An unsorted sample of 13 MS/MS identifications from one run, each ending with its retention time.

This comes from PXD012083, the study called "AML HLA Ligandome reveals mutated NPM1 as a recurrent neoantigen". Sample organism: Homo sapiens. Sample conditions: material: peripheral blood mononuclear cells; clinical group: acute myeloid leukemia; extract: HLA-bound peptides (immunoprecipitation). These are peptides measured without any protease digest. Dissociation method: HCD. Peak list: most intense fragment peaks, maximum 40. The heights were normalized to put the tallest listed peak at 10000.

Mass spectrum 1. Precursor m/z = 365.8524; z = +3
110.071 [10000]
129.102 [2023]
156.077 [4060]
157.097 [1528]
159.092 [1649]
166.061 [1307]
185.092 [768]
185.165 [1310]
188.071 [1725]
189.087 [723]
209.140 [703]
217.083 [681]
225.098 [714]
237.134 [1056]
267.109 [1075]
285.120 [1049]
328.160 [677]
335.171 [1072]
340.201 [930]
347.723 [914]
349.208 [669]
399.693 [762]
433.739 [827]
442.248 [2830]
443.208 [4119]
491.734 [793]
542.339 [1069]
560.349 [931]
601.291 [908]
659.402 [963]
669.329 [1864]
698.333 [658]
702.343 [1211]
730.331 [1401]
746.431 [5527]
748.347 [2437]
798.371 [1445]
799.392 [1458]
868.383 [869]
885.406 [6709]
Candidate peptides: {"LPSELRDEH": "99%"}
Explained peaks:
- 156.077: y1
- 285.120: y2
- 669.329: y5
- 335.171: y5(2+)
- 798.371: y6
- 399.693: y6(2+)
- 885.406: y7
- 443.208: y7(2+)
- 491.734: y8(2+)
- 328.160: y8(3+)
- 267.109: y2-H2O
- 868.383: y7-NH3
- 157.097: int. PS-CO
- 185.092: int. PS
- 189.087: int. SE-CO
- 217.083: int. SE
- 110.071: immonium H
tR = 44.3 min

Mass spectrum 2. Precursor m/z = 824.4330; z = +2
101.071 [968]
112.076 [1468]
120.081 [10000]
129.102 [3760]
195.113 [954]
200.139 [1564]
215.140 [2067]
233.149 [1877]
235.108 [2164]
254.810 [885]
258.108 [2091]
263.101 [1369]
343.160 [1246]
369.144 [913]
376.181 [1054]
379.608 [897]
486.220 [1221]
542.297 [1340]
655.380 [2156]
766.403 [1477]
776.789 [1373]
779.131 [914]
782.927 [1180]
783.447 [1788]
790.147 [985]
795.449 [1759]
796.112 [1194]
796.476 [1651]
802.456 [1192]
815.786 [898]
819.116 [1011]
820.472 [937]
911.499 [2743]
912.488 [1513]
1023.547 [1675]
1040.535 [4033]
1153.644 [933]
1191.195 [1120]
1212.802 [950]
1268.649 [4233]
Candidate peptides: {"AKLDNLQQEIDFLT": "99%"}
Explained peaks:
- 233.149: y2
- 200.139: b2
- 542.297: b5
- 655.380: b6
- 783.447: b7
- 911.499: b8
- 1040.535: b9
- 1153.644: b10
- 1268.649: b11
- 215.140: y2-H2O
- 766.403: b7-NH3
- 235.108: int. DF-CO
- 258.108: int. QE
- 263.101: int. DF
- 343.160: int. LDN
- 486.220: int. QEID
- 101.071: immonium Q
- 120.081: immonium F
tR = 140.2 min

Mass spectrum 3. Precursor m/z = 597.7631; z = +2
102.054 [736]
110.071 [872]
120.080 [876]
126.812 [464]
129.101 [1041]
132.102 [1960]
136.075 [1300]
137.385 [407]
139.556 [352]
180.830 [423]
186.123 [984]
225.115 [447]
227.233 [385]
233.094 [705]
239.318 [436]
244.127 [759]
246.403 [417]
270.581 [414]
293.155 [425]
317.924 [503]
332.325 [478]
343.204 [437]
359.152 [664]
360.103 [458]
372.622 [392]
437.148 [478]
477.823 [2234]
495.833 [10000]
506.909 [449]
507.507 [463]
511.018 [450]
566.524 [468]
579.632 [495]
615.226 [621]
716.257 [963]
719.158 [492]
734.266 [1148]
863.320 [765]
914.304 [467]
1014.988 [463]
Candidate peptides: {"KDDMDEEISI": "99%"}
Explained peaks:
- 132.102: y1
- 244.127: b2
- 359.152: b3
- 734.266: b6
- 863.320: b7
- 716.257: b6-H2O
- 102.054: immonium E
tR = 76.8 min

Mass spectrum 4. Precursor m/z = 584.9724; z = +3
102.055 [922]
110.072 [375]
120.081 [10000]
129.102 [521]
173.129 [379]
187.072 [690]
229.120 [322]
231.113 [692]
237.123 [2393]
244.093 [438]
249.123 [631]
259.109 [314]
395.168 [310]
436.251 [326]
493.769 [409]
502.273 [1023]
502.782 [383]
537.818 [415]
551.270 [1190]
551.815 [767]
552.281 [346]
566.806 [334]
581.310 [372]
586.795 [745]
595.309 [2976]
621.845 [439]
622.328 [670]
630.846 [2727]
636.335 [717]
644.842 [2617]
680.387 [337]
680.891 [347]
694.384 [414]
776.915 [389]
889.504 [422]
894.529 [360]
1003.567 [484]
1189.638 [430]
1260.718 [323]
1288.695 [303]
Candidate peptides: {"ADAHRPKLNEGVVEFA": "99%"}
Explained peaks:
- 237.123: y2
- 187.072: b2
- 395.168: b4
- 551.270: b5
- 889.504: b8
- 502.273: b9(2+)
- 566.806: b10(2+)
- 595.309: b11(2+)
- 1288.695: b12
- 644.842: b12(2+)
- 694.384: b13(2+)
- 436.251: b8-H2O(2+)
- 493.769: b9-NH3(2+)
- 586.795: b11-NH3(2+)
- 636.335: b12-NH3(2+)
- 229.120: int. VE
- 244.093: int. NE
- 102.055: immonium E
- 110.072: immonium H
- 120.081: immonium F
tR = 82.6 min

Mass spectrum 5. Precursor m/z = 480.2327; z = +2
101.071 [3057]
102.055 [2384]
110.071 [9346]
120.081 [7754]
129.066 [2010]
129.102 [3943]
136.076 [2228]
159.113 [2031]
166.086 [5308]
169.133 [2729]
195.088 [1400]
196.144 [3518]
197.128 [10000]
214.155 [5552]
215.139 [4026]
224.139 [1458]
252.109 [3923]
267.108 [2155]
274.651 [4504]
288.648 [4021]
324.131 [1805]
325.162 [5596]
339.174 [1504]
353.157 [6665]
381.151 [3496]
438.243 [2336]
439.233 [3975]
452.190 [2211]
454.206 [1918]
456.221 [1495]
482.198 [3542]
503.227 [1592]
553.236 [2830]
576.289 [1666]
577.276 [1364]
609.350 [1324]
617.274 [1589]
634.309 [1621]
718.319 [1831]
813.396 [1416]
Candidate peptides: {"QLTGGHEAF": "99%"}
Explained peaks:
- 166.086: y1
- 503.227: y4
- 617.274: y6
- 718.319: y7
- 813.396: y8-H2O
- 224.139: b2-H2O
- 439.233: b5-H2O
- 576.289: b6-H2O
- 577.276: b6-NH3
- 288.648: b6-H2O(2+)
- 101.071: a1
- 214.155: a2
- 252.109: int. GGH
- 324.131: int. GHE
- 353.157: int. TGGH
- 381.151: int. GGHE
- 102.055: immonium E
- 110.071: immonium H
- 120.081: immonium F
tR = 56.7 min

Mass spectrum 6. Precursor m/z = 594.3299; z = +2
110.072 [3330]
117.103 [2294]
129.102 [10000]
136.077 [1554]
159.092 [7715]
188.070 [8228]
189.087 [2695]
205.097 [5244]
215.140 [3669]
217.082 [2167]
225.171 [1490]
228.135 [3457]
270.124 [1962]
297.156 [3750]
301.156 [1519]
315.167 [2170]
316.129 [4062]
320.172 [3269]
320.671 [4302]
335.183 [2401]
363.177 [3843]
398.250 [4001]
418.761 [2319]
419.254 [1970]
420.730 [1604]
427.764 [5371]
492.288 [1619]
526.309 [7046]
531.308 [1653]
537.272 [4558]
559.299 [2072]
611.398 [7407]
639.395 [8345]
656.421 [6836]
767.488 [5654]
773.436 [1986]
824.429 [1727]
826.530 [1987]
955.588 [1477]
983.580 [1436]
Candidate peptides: {"RIQQLKSEW": "99%"}
Explained peaks:
- 205.097: y1
- 398.250: b3
- 526.309: b4
- 639.395: b5
- 767.488: b6
- 427.764: b7(2+)
- 492.288: b8(2+)
- 316.129: y2-H2O
- 418.761: b7-H2O(2+)
- 419.254: b7-NH3(2+)
- 611.398: a5
- 159.092: immonium W
tR = 67.2 min

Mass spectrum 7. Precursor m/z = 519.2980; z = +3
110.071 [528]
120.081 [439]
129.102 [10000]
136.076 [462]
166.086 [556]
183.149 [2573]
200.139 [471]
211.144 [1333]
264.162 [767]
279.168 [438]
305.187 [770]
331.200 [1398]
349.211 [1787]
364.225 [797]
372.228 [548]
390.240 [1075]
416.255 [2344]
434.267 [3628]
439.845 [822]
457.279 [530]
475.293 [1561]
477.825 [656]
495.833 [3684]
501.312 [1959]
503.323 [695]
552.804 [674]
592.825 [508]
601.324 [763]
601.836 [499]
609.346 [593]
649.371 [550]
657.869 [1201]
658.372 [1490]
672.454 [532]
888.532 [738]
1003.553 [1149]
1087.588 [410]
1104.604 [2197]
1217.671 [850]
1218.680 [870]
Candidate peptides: {"[+42.0106]-AKPLTDSEKRKQI": "99%"}
Explained peaks:
- 672.454: y5
- 888.532: y7
- 1003.553: y8
- 1104.604: y9
- 552.804: y9(2+)
- 1217.671: y10
- 609.346: y10(2+)
- 657.869: y11(2+)
- 1087.588: y9-NH3
- 649.371: y11-NH3(2+)
- 658.372: y11(2+) isotope
- 1218.680: y10 isotope
tR = 41.8 min

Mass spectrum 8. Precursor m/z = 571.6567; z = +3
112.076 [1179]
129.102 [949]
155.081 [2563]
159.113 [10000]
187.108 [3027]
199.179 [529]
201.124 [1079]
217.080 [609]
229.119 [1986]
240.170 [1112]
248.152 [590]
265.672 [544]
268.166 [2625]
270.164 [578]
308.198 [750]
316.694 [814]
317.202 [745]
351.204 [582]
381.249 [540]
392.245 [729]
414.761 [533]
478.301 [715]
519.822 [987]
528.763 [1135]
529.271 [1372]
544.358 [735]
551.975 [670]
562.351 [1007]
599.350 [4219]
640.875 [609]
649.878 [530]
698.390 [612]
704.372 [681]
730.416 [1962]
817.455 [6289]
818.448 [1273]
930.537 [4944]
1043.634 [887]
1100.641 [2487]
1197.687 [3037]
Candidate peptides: {"SVIDTPGILSGEKQRI": "99%"}
Explained peaks:
- 544.358: y4
- 730.416: y6
- 817.455: y7
- 930.537: y8
- 1043.634: y9
- 1100.641: y10
- 1197.687: y11
- 599.350: y11(2+)
- 649.878: y12(2+)
- 187.108: b2
- 640.875: y12-H2O(2+)
- 698.390: y13-H2O(2+)
- 704.372: b14-H2O(2+)
- 159.113: a2
- 155.081: int. PG
- 201.124: int. LS
- 229.119: int. ID
- 268.166: int. PGI
- 381.249: int. PGIL
tR = 104.8 min

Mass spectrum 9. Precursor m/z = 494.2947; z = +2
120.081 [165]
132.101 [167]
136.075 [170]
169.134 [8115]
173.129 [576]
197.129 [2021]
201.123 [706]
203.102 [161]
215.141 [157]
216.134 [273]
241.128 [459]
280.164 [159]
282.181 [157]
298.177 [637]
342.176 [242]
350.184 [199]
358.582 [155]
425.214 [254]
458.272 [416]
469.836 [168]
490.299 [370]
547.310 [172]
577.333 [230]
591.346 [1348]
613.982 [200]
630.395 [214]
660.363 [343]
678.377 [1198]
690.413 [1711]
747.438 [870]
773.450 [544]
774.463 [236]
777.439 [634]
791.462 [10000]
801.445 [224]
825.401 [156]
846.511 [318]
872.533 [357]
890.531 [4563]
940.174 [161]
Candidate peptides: {"PVTVTRTTI": "99%"}
Explained peaks:
- 132.101: y1
- 490.299: y4
- 591.346: y5
- 690.413: y6
- 791.462: y7
- 890.531: y8
- 197.129: b2
- 298.177: b3
- 215.141: y2-H2O
- 773.450: y7-H2O
- 280.164: b3-H2O
- 169.134: a2
- 173.129: int. VT-CO
- 201.123: int. VT
- 203.102: int. TT
- 458.272: int. TVTR
tR = 60.6 min

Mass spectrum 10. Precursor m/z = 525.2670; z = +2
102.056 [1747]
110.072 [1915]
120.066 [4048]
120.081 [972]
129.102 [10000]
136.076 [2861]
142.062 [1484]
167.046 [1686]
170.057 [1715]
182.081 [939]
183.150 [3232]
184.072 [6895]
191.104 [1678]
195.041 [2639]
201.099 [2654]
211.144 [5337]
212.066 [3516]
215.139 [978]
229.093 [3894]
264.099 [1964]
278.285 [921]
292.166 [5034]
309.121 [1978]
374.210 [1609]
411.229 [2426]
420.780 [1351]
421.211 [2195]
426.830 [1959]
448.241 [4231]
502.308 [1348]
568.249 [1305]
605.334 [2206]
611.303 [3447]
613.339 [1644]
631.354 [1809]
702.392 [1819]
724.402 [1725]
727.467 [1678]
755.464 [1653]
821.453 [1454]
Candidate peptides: {"NNPLYKEAT": "99%"}
Explained peaks:
- 120.066: y1
- 191.104: y2
- 448.241: y4
- 611.303: y5
- 821.453: y7
- 411.229: y7(2+)
- 229.093: b2
- 102.056: y1-H2O
- 212.066: b2-NH3
- 309.121: b3-NH3
- 421.211: b7-H2O(2+)
- 201.099: a2
- 374.210: int. PLY
- 136.076: immonium Y
tR = 50.1 min

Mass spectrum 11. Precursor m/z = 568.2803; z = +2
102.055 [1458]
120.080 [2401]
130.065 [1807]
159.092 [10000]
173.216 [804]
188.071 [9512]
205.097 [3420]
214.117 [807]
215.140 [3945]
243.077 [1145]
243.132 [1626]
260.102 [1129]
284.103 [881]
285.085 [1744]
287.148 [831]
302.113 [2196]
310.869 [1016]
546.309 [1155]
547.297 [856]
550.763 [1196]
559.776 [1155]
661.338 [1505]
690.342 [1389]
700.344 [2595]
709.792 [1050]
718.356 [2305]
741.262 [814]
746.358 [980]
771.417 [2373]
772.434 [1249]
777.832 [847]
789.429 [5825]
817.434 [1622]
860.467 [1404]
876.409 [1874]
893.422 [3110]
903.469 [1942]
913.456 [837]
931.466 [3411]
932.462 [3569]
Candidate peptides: {"ELFRDGVNW": "99%"}
Explained peaks:
- 205.097: y1
- 746.358: y6
- 893.422: y7
- 243.132: b2
- 546.309: b4
- 661.338: b5
- 718.356: b6
- 817.434: b7
- 931.466: b8
- 302.113: y2-NH3
- 876.409: y7-NH3
- 700.344: b6-H2O
- 913.456: b8-H2O
- 102.055: a1
- 215.140: a2
- 789.429: a7
- 903.469: a8
- 559.776: parent-NH3(2+)
- 214.117: int. VN
- 120.080: immonium F
- 159.092: immonium W
- 932.462: b8 isotope
tR = 113.9 min

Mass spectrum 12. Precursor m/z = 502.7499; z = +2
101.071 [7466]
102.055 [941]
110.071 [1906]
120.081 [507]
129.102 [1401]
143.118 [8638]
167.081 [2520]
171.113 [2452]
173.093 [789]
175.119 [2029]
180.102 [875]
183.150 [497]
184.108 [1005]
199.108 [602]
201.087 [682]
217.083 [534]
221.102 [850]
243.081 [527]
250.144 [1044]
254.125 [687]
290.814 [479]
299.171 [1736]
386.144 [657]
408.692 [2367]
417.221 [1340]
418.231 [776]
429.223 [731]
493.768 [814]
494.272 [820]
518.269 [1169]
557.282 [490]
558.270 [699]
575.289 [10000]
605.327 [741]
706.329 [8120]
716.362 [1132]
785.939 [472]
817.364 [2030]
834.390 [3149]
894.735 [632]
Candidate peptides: {"GLQMGTNRGA": "99%"}
Explained peaks:
- 417.221: y4
- 518.269: y5
- 575.289: y6
- 706.329: y7
- 834.390: y8
- 171.113: b2
- 299.171: b3
- 557.282: y6-H2O
- 817.364: y8-NH3
- 408.692: y8-H2O(2+)
- 143.118: a2
- 429.223: int. GTNR
- 101.071: immonium Q
tR = 38.9 min

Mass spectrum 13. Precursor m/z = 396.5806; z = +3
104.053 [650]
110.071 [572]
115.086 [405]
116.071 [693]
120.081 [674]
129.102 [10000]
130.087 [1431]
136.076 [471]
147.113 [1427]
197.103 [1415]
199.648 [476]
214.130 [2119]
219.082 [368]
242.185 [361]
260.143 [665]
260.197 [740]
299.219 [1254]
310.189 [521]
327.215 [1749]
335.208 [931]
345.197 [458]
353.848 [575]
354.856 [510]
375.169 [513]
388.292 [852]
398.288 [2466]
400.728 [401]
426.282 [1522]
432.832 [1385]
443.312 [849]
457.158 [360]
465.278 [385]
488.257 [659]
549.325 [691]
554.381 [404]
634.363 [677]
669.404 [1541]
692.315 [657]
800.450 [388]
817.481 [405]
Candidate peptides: {"GRLVKDMKIK": "99%"}
Explained peaks:
- 147.113: y1
- 260.197: y2
- 388.292: y3
- 634.363: y5
- 214.130: b2
- 327.215: b3
- 426.282: b4
- 554.381: b5
- 669.404: b6
- 335.208: b6(2+)
- 800.450: b7
- 400.728: b7(2+)
- 129.102: y1-H2O
- 130.087: y1-NH3
- 242.185: y2-H2O
- 197.103: b2-NH3
- 310.189: b3-NH3
- 299.219: a3
- 398.288: a4
- 260.143: int. MK
- 375.169: int. KDM
- 488.257: int. DMKI
- 104.053: immonium M
tR = 33.4 min